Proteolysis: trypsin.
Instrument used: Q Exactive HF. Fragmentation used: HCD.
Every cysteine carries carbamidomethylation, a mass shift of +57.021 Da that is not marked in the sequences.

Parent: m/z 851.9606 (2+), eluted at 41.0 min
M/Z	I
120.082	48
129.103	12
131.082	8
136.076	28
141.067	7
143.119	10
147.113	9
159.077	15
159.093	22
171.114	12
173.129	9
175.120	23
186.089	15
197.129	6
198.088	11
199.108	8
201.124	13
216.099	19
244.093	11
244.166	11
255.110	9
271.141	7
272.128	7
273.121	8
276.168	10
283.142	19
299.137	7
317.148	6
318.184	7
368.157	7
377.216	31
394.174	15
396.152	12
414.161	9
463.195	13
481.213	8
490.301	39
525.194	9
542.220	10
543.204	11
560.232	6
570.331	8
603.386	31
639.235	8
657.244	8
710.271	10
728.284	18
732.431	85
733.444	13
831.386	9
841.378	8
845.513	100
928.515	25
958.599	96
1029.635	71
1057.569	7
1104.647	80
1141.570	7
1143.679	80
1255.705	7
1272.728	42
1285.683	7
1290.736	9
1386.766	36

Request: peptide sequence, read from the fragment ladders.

Precursor at m/z 851.9606 and 2+, hence neutral mass 1701.907 Da.

y series, C-terminal end first, starting from the mass of water plus a proton (19.018):
y1 175.120: +156.102 = R
y2 276.168: +101.048 = T
y3 377.216: +101.048 = T
y4 490.301: +113.085 = L/I
y5 603.386: +113.085 = L/I
y6 732.431: +129.045 = E
y7 845.513: +113.082 = L/I
y8 958.599: +113.086 = L/I
y9 1029.635: +71.036 = A
y10 1143.679: +114.044 = N
y11 1272.728: +129.049 = E
y12 1386.766: +114.038 = N
Subtracting the last y ion from MH+: 316.15 = perhaps C(+57.02) + R (order unknown)

b series, N-terminal end first, starting from the mass of a proton (1.007):
b2 159.077: +158.070 = perhaps A + S, or G + T (order unknown)
b3 216.099: +57.022 = G
b4 317.148: +101.049 = T
b6 560.232: +243.084 = perhaps D + Q, or E + N, or G + W (order unknown)

What the steps support is [158.070]GTNENALLELLTTR; they leave the rest open. I and L are not distinguished.

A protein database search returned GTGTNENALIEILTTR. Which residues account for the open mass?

158.070 Da is GT, whose residues add up to 158.069.
Whole peptide: calculated 1701.890 Da, measured 1701.907.

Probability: 99%
Fragment ions: 131.08 = a2; 141.07 = b2-H2O; 159.08 = b2; 175.12 = y1; 186.09 = int. NA; 198.09 = b3-H2O; 216.10 = b3; 244.09 = int. NE; 255.11 = int. GTN-H2O; 273.12 = int. GTN; 276.17 = y2; 299.14 = b4-H2O; 317.15 = b4; 377.22 = y3; 414.16 = b5-NH3; 490.30 = y4; 542.22 = b6-H2O; 543.20 = b6-NH3; 560.23 = b6; 603.39 = y5; 728.28 = b8-NH3; 732.43 = y6; 841.38 = b9-NH3; 845.51 = y7; 958.60 = y8; 1029.64 = y9; 1143.68 = y10; 1255.71 = y11-NH3; 1272.73 = y11; 1386.77 = y12